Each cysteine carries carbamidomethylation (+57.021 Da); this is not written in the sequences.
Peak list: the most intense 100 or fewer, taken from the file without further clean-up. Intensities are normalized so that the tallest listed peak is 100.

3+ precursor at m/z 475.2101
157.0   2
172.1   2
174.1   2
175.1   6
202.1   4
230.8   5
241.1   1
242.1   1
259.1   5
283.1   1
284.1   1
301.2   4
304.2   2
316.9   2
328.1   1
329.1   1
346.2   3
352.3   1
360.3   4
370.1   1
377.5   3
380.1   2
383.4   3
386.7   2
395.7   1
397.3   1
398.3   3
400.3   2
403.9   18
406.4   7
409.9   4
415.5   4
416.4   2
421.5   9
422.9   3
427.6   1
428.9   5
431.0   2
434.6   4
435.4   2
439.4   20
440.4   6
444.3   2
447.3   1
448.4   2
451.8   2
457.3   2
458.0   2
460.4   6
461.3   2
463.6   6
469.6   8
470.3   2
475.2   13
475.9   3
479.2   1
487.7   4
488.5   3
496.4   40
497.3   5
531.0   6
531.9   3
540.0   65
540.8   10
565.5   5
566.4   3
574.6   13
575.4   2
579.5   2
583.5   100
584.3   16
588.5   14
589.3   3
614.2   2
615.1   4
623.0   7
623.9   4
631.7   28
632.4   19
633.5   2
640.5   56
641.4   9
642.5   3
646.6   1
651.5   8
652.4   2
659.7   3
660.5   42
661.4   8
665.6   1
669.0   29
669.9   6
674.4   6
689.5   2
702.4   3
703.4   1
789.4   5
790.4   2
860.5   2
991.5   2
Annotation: 175.1 (y1 +R) | 460.4 (y3 +RE) | 632.4 (y5 +GD) | 403.9 (y7++ +SS) | 439.4 (y8++ +A) | 496.4 (y9++ +N) | 540.0 (y10++ +S) | 583.5 (y11++ +S) | 640.5 (y12++ +N) | 669.0 (y13++ +G) | 259.1 (b3 +SGN) | 346.2 (b4 +S) | 421.5 (y12-H2O+++ or y12-NH3+++) | 574.6 (y11-H2O++ or y11-NH3++) | 631.7 (y12-H2O++ or y12-NH3++) | 461.3 (y3 M+1) | 633.5 (y5 M+1)
Proposed sequence: SGNSSNASSGDRER 99%
Mods: none; Molecular formula: C51H86N22O26; Calculated monoisotopic mass: 1422.6084 Da; Matched intensity: 56%; Bond coverage: 10 of 13; Observed mass: 1422.608 Da

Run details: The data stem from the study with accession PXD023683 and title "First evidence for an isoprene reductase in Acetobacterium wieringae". Recorded for this sample: organism: enrichment culture (Acetobacterium wieringae and Comamonas sp.); material: cells; medium: H2/bicarbonate minimal medium; treatment: isoprene; time: 10 days. The proteins had been digested by trypsin. Which instrument and fragmentation? Orbitrap Fusion Lumos and HCD. Expect fragment mass errors of up to 0.5 m/z.